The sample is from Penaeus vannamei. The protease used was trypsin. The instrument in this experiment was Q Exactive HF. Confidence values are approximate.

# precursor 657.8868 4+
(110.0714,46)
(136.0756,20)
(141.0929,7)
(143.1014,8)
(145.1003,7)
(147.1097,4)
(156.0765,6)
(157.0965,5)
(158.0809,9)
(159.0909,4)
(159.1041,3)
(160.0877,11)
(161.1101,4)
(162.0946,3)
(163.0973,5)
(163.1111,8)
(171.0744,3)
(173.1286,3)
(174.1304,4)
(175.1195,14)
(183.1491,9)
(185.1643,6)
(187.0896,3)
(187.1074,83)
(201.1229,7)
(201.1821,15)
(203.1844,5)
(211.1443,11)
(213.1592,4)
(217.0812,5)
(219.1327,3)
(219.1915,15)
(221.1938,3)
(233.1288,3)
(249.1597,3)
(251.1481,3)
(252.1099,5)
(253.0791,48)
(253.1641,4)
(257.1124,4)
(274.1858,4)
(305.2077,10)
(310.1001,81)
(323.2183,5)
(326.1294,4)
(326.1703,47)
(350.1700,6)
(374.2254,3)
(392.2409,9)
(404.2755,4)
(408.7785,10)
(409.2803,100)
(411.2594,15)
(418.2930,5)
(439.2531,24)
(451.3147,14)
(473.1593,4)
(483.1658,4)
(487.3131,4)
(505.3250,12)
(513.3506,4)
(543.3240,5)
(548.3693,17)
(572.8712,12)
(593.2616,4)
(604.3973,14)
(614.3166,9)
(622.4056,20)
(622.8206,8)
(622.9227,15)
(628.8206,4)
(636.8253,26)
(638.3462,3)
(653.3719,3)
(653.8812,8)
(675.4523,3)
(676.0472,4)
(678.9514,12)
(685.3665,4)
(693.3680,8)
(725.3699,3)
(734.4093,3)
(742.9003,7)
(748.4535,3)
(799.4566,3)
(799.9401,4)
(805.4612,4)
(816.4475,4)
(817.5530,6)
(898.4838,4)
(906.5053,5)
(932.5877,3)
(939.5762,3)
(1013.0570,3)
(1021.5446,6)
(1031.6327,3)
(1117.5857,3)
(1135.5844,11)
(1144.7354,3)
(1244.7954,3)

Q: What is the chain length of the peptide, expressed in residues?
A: Length: 19 residues.

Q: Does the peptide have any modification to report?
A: Yes. What should be reported: an iTRAQ 8-plex tag on the N-terminus and an iTRAQ 8-plex tag on K19.

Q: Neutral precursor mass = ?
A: In daltons, 2627.518, from (m/z − 1.00728) × 4.

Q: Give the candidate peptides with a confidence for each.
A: [+304.2054]-SLVSGGTDNHLVLVDLRPK[+304.2054] (prob. 0.99)

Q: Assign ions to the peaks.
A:
| m/z | ion |
|---|---|
| 451.3147 | y1 |
| 548.3693 | y2 |
| 817.5530 | y4 |
| 409.2803 | y4^2+ |
| 932.5877 | y5 |
| 1031.6327 | y6 |
| 1144.7354 | y7 |
| 572.8712 | y7^2+ |
| 622.4056 | y8^2+ |
| 678.9514 | y9^2+ |
| 1013.0570 | y16^2+ |
| 392.2409 | b1 |
| 505.3250 | b2 |
| 604.3973 | b3 |
| 748.4535 | b5 |
| 805.4612 | b6 |
| 906.5053 | b7 |
| 1021.5446 | b8 |
| 1135.5844 | b9 |
| 636.8253 | b10^2+ |
| 693.3680 | b11^2+ |
| 742.9003 | b12^2+ |
| 799.4566 | b13^2+ |
| 487.3131 | b2-H2O |
| 1117.5857 | b9-H2O |
| 110.0714 | imm(H) |

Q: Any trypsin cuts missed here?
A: No missed cleavages.

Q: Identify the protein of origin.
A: Serine hydroxymethyltransferase (C7M84_017570, A0A423SJP6), residues 346 to 364.

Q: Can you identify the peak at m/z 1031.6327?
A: m/z 1031.6327 is y6: the last 6 residues (VDLRPK), charge 1+.